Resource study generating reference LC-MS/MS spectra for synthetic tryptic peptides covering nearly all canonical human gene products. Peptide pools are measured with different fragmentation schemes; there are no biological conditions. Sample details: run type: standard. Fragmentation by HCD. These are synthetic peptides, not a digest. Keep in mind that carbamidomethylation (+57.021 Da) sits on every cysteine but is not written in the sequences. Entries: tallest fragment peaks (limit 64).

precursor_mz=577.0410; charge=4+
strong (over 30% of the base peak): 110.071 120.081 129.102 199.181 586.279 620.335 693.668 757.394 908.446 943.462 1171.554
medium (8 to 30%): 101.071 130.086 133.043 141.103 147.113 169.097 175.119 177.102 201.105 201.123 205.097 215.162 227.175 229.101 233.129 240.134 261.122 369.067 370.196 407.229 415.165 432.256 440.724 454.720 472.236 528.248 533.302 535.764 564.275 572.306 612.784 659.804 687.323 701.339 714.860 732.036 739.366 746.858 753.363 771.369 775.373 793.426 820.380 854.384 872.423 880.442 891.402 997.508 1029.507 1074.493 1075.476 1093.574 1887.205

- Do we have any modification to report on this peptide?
  Nope.

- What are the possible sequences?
  LLSAGRSQPSHPMADHSTTGVR
Estimated confidence: 0.99

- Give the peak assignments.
  y1 at 175.12; y4 at 432.26; y5 at 533.30; y6 at 620.34; y7 at 757.39; y8 at 872.42; y9 at 943.46; y9^2 at 472.24; y10 at 1074.49; y11 at 1171.55; y11^2 at 586.28; y14^2 at 746.86; y16^2 at 854.38; y20^3 at 693.67; b2 at 227.18; b8^2 at 407.23; y7-18^2 at 370.20; a2 at 199.18; internal PM-28 at 201.11; internal LS at 201.12; internal PM at 229.10; internal PMAD at 415.17; immonium Q at 101.07; immonium H at 110.07

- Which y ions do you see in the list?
  y1, y4, y5, y6, y7, y8, y9, y10, y11, y14, y16 and y20.

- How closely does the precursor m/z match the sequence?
  m/z (calc) = 577.0421; error = -1.9 ppm.

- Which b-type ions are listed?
  b2 and b8.

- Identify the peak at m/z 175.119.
  The ion y1 gives the peak at m/z 175.119; it corresponds to the last residue (R), charge 1+.